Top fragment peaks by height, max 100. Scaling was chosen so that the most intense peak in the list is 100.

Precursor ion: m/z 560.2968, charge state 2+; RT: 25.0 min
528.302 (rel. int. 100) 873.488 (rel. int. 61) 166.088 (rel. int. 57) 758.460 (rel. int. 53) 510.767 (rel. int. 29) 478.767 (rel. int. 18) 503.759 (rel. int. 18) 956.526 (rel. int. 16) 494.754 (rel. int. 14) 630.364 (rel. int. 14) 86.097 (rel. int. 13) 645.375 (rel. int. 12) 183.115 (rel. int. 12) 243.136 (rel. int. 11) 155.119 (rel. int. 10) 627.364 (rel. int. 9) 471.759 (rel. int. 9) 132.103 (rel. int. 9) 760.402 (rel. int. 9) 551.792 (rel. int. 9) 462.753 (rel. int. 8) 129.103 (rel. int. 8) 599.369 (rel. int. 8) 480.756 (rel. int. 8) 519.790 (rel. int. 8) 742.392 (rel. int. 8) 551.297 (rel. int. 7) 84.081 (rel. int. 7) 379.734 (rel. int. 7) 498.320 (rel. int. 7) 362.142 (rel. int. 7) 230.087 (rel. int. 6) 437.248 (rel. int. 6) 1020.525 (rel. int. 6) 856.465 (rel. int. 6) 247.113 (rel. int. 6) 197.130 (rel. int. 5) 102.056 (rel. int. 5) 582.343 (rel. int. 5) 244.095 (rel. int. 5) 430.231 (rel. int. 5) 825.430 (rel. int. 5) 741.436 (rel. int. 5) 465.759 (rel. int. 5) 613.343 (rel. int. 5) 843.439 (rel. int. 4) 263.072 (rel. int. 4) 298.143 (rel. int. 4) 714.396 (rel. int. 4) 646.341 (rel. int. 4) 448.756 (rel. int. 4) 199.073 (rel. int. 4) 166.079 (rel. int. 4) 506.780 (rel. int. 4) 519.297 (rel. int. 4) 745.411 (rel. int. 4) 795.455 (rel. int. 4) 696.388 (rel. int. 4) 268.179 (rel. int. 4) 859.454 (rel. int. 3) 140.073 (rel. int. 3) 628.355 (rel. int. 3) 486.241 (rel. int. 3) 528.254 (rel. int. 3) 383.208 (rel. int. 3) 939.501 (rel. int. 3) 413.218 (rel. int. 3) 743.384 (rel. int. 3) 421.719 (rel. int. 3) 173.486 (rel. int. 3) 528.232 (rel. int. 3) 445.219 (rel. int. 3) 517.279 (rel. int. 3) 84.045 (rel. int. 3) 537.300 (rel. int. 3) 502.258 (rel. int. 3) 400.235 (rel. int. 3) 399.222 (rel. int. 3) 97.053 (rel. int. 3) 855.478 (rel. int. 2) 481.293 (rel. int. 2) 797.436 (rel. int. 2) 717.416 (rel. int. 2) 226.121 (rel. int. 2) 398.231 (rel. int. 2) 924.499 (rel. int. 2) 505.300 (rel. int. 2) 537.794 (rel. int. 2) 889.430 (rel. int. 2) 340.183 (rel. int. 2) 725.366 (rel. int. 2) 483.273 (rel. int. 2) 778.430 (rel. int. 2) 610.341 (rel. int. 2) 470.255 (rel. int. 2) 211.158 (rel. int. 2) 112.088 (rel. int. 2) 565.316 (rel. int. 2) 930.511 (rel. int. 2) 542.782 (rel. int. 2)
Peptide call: VM(+15.99)DKRVNEL
Assignment confidence: confident
Alternative assignments: none
Mods: oxidation on M2
Monoisotopic mass: 1118.5754 Da
Precursor mass error: +3.3 ppm
Explained intensity: 61%
Bond coverage: 8 of 8
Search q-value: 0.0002
From protein: Apoptosis-stimulating of p53 protein 2 (TP53BP2, Q13625)
Residues whose order the peaks leave open: none
Peak annotations: 84.045 -> imm(E-H2O), 84.081 -> imm(K-NH3), 86.097 -> imm(L/I), 102.056 -> imm(E), 112.088 -> imm(R-NH3), 132.103 -> y1, 183.115 -> b2-CH4SO, 243.136 -> y2-H2O, 247.113 -> b2, 298.143 -> b3-CH4SO, 362.142 -> b3, 379.734 -> y6 2+, 400.235 -> int. DKR, 421.719 -> b7-NH3 2+, 430.231 -> b7 2+, 437.248 -> y7 2+, 478.767 -> y8-CH4SO 2+, 486.241 -> b8-NH3 2+, 494.754 -> b8 2+, 498.320 -> int. KRVN, 502.258 -> y8-NH3 2+, 510.767 -> y8 2+, 528.302 -> prec-CH4SO 2+, 551.297 -> prec-H2O 2+, 551.792 -> prec-NH3 2+, 582.343 -> b5-CH4SO, 613.343 -> y5-NH3, 630.364 -> y5, 646.341 -> b5, 717.416 -> a6, 741.436 -> y6-NH3, 745.411 -> b6, 758.460 -> y6, 795.455 -> b7-CH4SO, 855.478 -> y7-H2O, 856.465 -> y7-NH3, 859.454 -> b7, 873.488 -> y7, 924.499 -> b8-CH4SO, 956.526 -> y8-CH4SO, 1020.525 -> y8

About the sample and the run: Sampled organism(s): Homo sapiens. The peptides went into the measurement without being digested by a protease. Spectra were acquired by HCD fragmentation; the instrument was Orbitrap Fusion.